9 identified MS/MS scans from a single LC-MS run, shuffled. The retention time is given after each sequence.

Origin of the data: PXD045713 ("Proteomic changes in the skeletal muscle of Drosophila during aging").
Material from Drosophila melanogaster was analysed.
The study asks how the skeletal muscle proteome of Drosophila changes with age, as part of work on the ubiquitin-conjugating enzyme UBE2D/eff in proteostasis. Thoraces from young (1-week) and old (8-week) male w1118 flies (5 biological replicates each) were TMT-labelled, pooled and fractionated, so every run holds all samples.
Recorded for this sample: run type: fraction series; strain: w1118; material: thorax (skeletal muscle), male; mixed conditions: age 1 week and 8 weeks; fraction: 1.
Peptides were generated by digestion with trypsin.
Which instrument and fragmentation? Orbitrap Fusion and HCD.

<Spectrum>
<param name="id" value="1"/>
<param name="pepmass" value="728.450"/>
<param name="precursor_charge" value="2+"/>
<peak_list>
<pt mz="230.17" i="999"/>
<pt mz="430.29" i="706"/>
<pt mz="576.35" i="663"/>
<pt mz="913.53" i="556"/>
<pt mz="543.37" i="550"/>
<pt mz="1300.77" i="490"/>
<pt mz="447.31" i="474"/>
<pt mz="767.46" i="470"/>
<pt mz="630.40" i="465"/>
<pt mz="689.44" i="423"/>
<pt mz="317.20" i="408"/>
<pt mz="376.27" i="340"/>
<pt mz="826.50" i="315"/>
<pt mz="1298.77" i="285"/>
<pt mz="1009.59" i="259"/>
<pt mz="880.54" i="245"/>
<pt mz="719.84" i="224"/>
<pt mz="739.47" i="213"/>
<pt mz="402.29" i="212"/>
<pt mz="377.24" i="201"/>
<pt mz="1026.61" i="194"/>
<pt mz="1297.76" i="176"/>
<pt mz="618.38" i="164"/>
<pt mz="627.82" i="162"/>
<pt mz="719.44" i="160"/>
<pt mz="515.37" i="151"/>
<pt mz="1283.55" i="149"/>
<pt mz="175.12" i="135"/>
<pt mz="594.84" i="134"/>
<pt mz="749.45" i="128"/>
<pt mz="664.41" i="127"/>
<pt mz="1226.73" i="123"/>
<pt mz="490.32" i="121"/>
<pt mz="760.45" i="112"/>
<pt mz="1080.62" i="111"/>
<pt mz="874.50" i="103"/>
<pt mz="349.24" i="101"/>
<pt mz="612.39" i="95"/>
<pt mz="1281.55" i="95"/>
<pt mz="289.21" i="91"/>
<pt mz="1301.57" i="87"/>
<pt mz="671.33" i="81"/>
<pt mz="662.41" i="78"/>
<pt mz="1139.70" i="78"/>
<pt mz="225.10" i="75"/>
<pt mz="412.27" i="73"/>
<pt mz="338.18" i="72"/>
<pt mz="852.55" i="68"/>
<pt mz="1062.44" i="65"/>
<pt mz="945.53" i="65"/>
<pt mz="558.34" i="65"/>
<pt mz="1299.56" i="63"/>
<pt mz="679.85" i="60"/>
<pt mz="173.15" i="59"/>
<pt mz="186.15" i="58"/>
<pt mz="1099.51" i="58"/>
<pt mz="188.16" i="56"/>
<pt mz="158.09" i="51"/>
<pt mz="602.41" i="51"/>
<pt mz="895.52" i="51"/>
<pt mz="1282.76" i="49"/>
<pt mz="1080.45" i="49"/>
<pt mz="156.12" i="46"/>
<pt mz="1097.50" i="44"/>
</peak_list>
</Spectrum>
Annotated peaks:
  376.27 y1+ +K[+229.1629]
  447.31 y2+ +A
  576.35 y3+ +E
  689.44 y4+ +I
  826.50 y5+ +H
  913.53 y6+ +S
  1026.61 y7+ +I
  1139.70 y8+ +L
  317.20 b1+ +[+229.1629]-S
  430.29 b2+ +L
  543.37 b3+ +I
  630.40 b4+ +S
  767.46 b5+ +H
  880.54 b6+ +I
  1009.59 b7+ +E
  1080.62 b8+ +A
  558.34 y3-H2O+
  895.52 y6-H2O+
  412.27 b2-H2O+
  612.39 b4-H2O+
  749.45 b5-H2O+
  289.21 a1+
  402.29 a2+
  515.37 a3+
  602.41 a4+
  739.47 a5+
  852.55 a6+
  719.44 prec-H2O++
  225.10 internal-SH
  338.18 internal-ISH
  230.17 tag ion
Matches:
  [+229.1629]-SLISHIEAK[+229.1629]: 99%
RT (min): 54.3

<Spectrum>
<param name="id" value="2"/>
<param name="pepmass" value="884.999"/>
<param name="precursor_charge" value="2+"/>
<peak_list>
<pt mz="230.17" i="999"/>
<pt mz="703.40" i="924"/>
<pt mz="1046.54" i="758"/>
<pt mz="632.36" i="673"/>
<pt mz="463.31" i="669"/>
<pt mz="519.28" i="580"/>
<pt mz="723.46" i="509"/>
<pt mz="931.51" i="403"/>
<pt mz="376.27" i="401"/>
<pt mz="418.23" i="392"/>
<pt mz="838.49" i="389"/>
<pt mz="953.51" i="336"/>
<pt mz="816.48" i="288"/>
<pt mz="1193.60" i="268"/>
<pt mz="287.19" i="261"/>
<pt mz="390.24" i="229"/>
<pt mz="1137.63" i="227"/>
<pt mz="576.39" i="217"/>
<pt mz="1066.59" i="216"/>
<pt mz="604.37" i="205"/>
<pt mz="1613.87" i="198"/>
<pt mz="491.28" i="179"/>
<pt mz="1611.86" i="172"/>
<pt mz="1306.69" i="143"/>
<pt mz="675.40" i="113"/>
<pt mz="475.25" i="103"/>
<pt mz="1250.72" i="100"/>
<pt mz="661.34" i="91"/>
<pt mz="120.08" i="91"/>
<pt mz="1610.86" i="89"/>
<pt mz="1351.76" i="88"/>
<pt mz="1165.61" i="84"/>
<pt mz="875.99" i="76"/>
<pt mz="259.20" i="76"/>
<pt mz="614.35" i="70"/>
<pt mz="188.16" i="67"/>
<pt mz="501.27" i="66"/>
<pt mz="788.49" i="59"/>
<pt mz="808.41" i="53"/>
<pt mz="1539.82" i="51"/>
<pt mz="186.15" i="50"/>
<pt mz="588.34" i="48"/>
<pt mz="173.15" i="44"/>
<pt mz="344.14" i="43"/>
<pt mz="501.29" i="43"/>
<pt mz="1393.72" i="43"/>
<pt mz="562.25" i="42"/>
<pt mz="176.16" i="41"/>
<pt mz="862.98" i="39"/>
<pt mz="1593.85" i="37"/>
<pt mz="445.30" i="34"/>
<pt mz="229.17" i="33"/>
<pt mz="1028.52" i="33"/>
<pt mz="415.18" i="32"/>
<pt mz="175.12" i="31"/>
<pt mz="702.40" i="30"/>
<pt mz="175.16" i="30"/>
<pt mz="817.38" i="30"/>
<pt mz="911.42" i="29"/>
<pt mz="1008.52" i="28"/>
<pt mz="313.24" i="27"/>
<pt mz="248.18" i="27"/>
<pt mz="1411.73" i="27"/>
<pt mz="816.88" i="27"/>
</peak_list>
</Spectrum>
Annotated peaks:
  376.27 y1+ +K[+229.1629]
  463.31 y2+ +S
  576.39 y3+ +I
  723.46 y4+ +F
  838.49 y5+ +D
  953.51 y6+ +D
  1066.59 y7+ +I
  1137.63 y8+ +A
  1250.72 y9+ +L
  1351.76 y10+ +T
  287.19 b1+ +[+229.1629]-G
  418.23 b2+ +M
  519.28 b3+ +T
  632.36 b4+ +L
  703.40 b5+ +A
  816.48 b6+ +I
  931.51 b7+ +D
  1046.54 b8+ +D
  1193.60 b9+ +F
  1306.69 b10+ +I
  1393.72 b11+ +S
  445.30 y2-H2O+
  501.27 b3-H2O+
  614.35 b4-H2O+
  1028.52 b8-H2O+
  259.20 a1+
  390.24 a2+
  491.28 a3+
  604.37 a4+
  675.40 a5+
  788.49 a6+
  1165.61 a9+
  875.99 prec-H2O++
  344.14 internal-IDD
  415.18 internal-AIDD
  120.08 immonium F
  230.17 tag ion
Matches:
  [+229.1629]-GMTLAIDDFISK[+229.1629]: 99%
RT (min): 121.5

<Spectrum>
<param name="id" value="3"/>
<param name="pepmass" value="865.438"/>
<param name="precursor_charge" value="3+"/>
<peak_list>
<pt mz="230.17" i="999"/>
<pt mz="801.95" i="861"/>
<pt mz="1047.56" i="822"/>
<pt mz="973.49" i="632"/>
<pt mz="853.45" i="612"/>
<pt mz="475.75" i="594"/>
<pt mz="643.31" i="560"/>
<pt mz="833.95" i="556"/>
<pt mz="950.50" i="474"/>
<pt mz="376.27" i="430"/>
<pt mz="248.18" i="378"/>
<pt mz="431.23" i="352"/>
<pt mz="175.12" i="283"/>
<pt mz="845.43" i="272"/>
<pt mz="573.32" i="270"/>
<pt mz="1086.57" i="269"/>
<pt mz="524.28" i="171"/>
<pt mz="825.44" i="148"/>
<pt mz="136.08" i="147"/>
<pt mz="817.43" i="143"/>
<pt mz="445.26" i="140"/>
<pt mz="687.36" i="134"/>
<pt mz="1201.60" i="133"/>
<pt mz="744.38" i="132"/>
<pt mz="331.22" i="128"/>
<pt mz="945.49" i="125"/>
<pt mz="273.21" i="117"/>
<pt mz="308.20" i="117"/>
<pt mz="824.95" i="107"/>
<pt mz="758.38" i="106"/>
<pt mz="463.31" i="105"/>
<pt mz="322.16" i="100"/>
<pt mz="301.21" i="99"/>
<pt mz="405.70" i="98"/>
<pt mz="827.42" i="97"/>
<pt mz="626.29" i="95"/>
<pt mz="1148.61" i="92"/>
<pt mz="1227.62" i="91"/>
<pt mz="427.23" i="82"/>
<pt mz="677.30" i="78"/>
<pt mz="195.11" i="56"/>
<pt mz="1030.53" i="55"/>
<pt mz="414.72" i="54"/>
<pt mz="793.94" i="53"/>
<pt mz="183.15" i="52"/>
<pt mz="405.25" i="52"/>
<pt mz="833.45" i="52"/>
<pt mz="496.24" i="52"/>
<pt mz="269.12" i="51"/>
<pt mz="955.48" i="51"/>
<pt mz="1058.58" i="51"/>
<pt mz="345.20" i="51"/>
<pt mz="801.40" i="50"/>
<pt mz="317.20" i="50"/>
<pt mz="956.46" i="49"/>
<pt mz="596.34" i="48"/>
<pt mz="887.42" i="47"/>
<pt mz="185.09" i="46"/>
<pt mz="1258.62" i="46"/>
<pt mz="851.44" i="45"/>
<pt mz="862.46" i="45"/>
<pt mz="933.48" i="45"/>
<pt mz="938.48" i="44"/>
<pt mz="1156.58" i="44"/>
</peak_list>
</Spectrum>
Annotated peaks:
  175.12 y1+ +R
  431.23 y3+ +QQ
  643.31 y5+ +PD
  322.16 y5++
  853.45 y7+ +PL
  427.23 y7++
  950.50 y8+ +P
  475.75 y8++
  1047.56 y9+ +P
  524.28 y9++
  1148.61 y10+ +T
  331.22 b1+ +[+229.1629]-T
  445.26 b2+ +N
  573.32 b3+ +Q
  687.36 b4+ +N
  744.38 b5+ +G
  845.43 b6+ +T
  973.49 b7+ +Q
  1086.57 b8+ +I
  1201.60 b9+ +D
  1258.62 b10+ +G
  626.29 y5-NH3+
  933.48 y8-NH3+
  1030.53 y9-NH3+
  827.42 b6-H2O+
  955.48 b7-H2O+
  956.46 b7-NH3+
  817.43 a6+
  945.49 a7+
  1058.58 a8+
  195.11 internal-PP
  308.20 internal-PPL
  405.25 internal-PPPL
  230.17 tag ion
Matches:
  [+229.1629]-TNQNGTQIDGSTTPPPLPDQQR: 99%
RT (min): 43.2

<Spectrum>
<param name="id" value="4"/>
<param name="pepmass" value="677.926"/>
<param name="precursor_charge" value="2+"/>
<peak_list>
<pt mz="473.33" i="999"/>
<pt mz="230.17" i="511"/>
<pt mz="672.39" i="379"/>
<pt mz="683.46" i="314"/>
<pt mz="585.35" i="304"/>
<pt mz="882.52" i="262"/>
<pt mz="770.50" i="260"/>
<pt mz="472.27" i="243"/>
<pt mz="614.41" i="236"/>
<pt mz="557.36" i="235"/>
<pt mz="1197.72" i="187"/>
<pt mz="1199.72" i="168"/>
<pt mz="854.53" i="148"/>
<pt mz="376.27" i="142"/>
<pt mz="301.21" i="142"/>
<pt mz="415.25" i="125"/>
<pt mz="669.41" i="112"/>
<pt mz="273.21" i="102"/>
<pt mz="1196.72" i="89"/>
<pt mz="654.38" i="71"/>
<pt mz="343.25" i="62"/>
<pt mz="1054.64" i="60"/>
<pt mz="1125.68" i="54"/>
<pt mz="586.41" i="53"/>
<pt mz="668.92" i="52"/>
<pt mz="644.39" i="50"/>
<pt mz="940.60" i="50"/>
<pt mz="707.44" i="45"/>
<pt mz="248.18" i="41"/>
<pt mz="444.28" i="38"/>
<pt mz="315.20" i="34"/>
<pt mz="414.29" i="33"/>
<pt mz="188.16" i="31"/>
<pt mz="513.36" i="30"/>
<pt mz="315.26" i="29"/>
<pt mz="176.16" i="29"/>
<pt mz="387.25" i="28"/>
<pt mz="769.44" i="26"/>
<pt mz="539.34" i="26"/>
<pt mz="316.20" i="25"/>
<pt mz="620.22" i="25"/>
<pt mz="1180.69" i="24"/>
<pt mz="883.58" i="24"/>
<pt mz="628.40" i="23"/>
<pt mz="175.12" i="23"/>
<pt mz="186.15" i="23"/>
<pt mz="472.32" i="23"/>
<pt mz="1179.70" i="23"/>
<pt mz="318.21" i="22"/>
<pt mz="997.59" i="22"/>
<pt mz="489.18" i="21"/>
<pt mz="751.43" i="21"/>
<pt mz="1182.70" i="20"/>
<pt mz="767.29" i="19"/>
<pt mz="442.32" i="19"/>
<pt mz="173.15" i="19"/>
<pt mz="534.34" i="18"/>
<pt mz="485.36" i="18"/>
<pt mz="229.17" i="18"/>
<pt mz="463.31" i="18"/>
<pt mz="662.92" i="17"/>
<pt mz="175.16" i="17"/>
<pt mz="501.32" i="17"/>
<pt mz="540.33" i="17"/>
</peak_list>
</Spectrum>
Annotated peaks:
  376.27 y1+ +K[+229.1629]
  473.33 y2+ +P
  586.41 y3+ +L
  683.46 y4+ +P
  770.50 y5+ +S
  883.58 y6+ +I
  940.60 y7+ +G
  1054.64 y8+ +N
  301.21 b1+ +[+229.1629]-A
  415.25 b2+ +N
  472.27 b3+ +G
  585.35 b4+ +I
  672.39 b5+ +S
  769.44 b6+ +P
  882.52 b7+ +L
  654.38 b5-H2O+
  751.43 b6-H2O+
  273.21 a1+
  387.25 a2+
  444.28 a3+
  557.36 a4+
  644.39 a5+
  854.53 a7+
  668.92 prec-H2O++
  669.41 prec-NH3++
  230.17 tag ion
Matches:
  [+229.1629]-ANGISPLPK[+229.1629]: 99%
RT (min): 56.1

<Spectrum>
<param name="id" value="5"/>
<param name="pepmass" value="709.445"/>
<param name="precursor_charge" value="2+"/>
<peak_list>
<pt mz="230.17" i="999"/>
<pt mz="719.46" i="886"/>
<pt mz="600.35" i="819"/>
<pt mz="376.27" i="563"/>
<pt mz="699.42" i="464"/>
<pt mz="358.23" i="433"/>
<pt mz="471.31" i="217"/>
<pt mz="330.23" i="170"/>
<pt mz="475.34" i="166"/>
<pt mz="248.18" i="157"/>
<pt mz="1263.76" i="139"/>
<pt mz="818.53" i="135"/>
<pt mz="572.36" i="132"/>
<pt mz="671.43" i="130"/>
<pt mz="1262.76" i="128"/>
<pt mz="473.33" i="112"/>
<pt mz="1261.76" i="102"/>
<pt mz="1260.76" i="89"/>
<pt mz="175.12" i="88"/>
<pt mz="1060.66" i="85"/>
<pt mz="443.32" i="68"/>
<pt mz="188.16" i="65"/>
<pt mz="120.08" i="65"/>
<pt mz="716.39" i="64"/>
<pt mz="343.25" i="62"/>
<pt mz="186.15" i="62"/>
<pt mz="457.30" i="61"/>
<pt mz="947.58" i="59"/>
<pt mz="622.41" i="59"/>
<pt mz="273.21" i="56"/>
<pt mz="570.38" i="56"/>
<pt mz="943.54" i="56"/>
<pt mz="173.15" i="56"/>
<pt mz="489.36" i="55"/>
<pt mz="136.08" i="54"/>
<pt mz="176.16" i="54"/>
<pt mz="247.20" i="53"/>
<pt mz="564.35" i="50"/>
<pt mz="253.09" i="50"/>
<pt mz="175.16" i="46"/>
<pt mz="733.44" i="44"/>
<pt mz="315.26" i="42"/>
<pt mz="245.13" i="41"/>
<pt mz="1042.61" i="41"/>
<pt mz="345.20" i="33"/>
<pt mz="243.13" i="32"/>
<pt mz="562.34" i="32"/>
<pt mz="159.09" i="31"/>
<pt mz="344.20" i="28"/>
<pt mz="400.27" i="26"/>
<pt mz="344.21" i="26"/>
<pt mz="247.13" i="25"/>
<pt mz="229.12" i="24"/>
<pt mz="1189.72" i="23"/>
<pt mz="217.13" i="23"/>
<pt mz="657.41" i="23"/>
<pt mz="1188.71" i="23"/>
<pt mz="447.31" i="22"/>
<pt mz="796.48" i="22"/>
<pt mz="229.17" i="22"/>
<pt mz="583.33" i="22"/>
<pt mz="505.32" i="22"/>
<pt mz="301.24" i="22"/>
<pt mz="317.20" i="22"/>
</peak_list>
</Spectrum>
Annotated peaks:
  376.27 y1+ +K[+229.1629]
  475.34 y2+ +V
  622.41 y3+ +F
  719.46 y4+ +P
  818.53 y5+ +V
  947.58 y6+ +E
  1060.66 y7+ +L
  358.23 b1+ +[+229.1629]-Q
  471.31 b2+ +L
  600.35 b3+ +E
  699.42 b4+ +V
  796.48 b5+ +P
  943.54 b6+ +F
  1042.61 b7+ +V
  583.33 b3-NH3+
  330.23 a1+
  443.32 a2+
  572.36 a3+
  671.43 a4+
  217.13 internal-PF-CO
  229.12 internal-EV
  243.13 internal-LE
  245.13 internal-PF
  344.20 internal-VPF
  120.08 immonium F
  230.17 tag ion
Matches:
  [+229.1629]-QLEVPFVK[+229.1629]: 99%
RT (min): 96.4

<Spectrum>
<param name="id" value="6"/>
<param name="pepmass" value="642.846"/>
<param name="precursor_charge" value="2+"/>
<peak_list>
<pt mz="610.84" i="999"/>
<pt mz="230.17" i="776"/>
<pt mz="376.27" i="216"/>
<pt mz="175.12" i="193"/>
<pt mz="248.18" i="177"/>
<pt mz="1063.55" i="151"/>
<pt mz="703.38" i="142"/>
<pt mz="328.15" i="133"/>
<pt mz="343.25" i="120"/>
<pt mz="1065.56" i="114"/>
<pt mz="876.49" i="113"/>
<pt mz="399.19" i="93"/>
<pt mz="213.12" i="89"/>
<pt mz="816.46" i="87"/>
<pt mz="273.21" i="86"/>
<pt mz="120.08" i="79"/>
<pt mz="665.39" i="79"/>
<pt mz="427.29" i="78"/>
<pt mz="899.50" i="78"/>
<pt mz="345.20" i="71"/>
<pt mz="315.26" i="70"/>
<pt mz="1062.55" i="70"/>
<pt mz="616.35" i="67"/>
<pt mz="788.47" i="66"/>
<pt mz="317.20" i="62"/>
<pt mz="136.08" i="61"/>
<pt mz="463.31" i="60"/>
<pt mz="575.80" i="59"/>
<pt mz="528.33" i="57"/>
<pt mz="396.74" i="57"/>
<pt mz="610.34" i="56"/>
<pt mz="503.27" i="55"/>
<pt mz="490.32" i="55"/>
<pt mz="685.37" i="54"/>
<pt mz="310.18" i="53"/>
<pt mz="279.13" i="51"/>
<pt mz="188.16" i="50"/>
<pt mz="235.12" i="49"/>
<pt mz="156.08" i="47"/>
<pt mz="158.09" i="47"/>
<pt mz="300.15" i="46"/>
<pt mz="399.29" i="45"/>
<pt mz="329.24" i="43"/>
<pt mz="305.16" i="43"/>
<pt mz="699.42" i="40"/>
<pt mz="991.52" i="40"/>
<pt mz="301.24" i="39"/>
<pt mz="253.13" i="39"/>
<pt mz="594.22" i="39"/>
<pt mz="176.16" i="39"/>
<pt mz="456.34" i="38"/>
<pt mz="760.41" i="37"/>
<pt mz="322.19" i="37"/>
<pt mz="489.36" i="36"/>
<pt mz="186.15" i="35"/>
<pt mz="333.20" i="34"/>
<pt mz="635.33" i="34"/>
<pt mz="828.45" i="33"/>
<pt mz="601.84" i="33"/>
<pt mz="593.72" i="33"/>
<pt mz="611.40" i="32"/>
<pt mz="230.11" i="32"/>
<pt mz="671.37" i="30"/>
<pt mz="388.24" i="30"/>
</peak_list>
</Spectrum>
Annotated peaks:
  175.12 y1+ +R
  322.19 y2+ +F
  345.20 b1+ +[+229.1629]-D
  503.27 b3+ +GT
  616.35 b4+ +L
  703.38 b5+ +S
  816.46 b6+ +L
  158.09 y1-NH3+
  305.16 y2-NH3+
  876.49 y8-CH4SO+
  685.37 b5-H2O+
  899.50 b7-CH4SO+
  317.20 a1+
  788.47 a6+
  610.84 prec-CH4SO++
  120.08 immonium F
  230.17 tag ion
Matches:
  [+229.1629]-DGTLSLM[+15.9949]FR: 99%
RT (min): 65.9

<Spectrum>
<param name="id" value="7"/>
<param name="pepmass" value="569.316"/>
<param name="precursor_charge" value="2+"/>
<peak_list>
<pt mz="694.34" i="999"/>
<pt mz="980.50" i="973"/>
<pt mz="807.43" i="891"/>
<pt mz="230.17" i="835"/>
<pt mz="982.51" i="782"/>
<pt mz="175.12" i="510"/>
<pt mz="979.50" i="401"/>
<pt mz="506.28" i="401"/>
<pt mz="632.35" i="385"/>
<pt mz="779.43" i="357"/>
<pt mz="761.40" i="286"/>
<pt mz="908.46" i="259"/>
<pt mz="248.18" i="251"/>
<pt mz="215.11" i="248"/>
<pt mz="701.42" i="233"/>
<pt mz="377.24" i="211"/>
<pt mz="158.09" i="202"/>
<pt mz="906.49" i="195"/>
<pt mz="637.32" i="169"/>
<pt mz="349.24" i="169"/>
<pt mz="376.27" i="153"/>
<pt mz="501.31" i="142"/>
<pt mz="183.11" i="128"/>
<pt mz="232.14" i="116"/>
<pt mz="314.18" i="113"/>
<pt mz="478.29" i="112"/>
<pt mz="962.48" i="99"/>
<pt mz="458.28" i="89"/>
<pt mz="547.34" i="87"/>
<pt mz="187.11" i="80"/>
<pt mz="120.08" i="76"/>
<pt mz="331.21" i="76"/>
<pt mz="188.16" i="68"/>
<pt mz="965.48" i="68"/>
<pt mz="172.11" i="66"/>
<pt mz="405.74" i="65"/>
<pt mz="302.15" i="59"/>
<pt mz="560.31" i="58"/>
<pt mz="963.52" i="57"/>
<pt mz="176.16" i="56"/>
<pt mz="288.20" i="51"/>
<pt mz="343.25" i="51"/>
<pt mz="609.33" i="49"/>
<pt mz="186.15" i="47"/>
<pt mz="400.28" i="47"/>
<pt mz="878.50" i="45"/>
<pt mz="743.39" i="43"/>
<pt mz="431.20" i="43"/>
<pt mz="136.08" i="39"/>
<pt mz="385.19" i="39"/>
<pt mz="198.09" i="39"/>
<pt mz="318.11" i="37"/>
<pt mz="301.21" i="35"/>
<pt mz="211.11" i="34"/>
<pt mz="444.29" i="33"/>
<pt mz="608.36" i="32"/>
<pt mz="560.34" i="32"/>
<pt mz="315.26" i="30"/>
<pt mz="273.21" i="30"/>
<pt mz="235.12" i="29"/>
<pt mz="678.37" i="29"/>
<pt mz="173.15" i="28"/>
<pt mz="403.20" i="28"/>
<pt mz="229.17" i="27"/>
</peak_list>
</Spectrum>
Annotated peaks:
  175.12 y1+ +R
  232.14 y2+ +G
  331.21 y3+ +V
  444.29 y4+ +L
  501.31 y5+ +G
  632.35 y6+ +M
  761.40 y7+ +E
  377.24 b1+ +[+229.1629]-F
  506.28 b2+ +E
  637.32 b3+ +M
  694.34 b4+ +G
  807.43 b5+ +L
  906.49 b6+ +V
  963.52 b7+ +G
  158.09 y1-NH3+
  215.11 y2-NH3+
  314.18 y3-NH3+
  743.39 y7-H2O+
  349.24 a1+
  478.29 a2+
  609.33 a3+
  779.43 a5+
  878.50 a6+
  560.31 prec-H2O++
  302.15 internal-MGL
  318.11 internal-EMG
  431.20 internal-EMGL
  120.08 immonium F
  230.17 tag ion
Matches:
  [+229.1629]-FEMGLVGR: 99%
RT (min): 69.4

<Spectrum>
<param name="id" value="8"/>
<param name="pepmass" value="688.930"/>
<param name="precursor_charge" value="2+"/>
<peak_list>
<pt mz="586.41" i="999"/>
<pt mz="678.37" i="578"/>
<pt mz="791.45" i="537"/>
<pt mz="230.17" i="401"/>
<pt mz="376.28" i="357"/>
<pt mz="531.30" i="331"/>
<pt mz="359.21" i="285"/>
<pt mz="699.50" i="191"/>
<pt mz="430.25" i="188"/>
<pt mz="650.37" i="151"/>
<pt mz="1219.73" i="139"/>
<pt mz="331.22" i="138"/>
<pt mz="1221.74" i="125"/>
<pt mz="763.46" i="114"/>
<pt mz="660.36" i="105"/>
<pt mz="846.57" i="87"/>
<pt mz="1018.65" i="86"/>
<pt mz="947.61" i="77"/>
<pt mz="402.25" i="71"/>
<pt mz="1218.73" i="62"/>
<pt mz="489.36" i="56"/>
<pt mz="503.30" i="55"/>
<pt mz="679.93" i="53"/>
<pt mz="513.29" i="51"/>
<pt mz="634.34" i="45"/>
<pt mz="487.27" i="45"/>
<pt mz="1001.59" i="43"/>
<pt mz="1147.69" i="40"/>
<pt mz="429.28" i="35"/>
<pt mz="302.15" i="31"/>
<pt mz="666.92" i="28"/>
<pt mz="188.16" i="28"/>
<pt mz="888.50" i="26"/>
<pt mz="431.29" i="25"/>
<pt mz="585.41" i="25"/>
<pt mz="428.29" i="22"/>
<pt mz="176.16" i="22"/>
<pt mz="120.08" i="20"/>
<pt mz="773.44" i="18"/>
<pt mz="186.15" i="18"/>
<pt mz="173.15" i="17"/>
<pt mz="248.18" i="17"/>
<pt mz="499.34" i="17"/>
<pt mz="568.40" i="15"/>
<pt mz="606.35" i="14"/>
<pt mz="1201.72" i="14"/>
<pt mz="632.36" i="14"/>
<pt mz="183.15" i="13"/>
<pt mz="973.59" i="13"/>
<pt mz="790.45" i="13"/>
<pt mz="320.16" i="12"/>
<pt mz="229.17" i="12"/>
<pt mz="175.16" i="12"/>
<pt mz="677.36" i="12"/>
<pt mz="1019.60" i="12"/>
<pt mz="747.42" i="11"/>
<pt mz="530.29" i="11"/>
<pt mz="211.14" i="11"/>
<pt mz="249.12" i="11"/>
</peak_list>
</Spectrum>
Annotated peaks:
  376.28 y1+ +K[+229.1629]
  489.36 y2+ +L
  586.41 y3+ +P
  699.50 y4+ +L
  846.57 y5+ +F
  947.61 y6+ +T
  1018.65 y7+ +A
  359.21 b1+ +[+229.1629]-E
  430.25 b2+ +A
  531.30 b3+ +T
  678.37 b4+ +F
  791.45 b5+ +L
  888.50 b6+ +P
  1001.59 b7+ +L
  568.40 y3-H2O+
  513.29 b3-H2O+
  660.36 b4-H2O+
  773.44 b5-H2O+
  331.22 a1+
  402.25 a2+
  503.30 a3+
  650.37 a4+
  763.46 a5+
  973.59 a7+
  679.93 prec-H2O++
  183.15 internal-LP-CO
  211.14 internal-LP
  249.12 internal-TF
  302.15 internal-ATF-H2O
  320.16 internal-ATF
  120.08 immonium F
  230.17 tag ion
Matches:
  [+229.1629]-EATFLPLK[+229.1629]: 99%
RT (min): 92.1

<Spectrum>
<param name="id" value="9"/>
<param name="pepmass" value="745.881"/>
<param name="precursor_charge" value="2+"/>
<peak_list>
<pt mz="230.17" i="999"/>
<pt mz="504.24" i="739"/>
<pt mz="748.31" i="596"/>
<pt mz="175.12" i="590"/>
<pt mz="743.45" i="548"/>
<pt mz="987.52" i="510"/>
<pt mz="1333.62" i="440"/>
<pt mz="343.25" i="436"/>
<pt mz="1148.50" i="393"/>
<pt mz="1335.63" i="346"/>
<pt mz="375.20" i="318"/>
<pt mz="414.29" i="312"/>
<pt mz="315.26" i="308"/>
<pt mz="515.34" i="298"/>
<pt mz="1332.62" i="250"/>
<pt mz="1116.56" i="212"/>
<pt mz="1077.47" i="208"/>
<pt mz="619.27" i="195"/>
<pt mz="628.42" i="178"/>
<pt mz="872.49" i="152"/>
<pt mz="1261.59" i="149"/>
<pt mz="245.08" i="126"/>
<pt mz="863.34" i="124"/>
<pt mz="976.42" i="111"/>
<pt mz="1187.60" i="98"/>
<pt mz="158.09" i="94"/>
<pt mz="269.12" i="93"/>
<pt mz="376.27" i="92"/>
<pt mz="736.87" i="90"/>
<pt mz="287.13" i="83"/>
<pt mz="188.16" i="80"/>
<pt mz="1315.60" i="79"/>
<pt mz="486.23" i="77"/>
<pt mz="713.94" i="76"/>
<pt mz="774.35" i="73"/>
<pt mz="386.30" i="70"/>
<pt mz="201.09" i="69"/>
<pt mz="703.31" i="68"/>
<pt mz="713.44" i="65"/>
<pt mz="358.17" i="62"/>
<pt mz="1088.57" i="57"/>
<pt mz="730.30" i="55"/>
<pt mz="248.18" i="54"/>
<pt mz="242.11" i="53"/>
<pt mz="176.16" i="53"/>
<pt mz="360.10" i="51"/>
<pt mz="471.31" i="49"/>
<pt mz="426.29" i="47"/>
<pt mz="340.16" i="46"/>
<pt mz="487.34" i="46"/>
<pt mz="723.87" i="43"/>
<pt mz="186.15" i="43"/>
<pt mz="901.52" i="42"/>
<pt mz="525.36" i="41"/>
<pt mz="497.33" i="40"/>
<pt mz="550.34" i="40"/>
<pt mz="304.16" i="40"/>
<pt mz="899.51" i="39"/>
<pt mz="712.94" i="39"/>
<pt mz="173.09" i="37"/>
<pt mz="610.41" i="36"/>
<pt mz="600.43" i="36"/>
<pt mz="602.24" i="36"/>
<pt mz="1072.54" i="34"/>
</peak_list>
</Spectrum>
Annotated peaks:
  175.12 y1+ +R
  304.16 y2+ +E
  375.20 y3+ +A
  504.24 y4+ +E
  619.27 y5+ +D
  748.31 y6+ +E
  863.34 y7+ +D
  976.42 y8+ +L
  1077.47 y9+ +T
  1148.50 y10+ +A
  343.25 b1+ +[+229.1629]-L
  414.29 b2+ +A
  515.34 b3+ +T
  628.42 b4+ +L
  743.45 b5+ +D
  872.49 b6+ +E
  987.52 b7+ +D
  1116.56 b8+ +E
  1187.60 b9+ +A
  158.09 y1-NH3+
  287.13 y2-NH3+
  358.17 y3-NH3+
  486.23 y4-H2O+
  602.24 y5-NH3+
  730.30 y6-H2O+
  497.33 b3-H2O+
  610.41 b4-H2O+
  315.26 a1+
  386.30 a2+
  487.34 a3+
  600.43 a4+
  1088.57 a8+
  736.87 prec-H2O++
  173.09 internal-AT
  201.09 internal-EA
  245.08 internal-DE
  360.10 internal-DED
  230.17 tag ion
Matches:
  [+229.1629]-LATLDEDEAER: 99%
RT (min): 46.1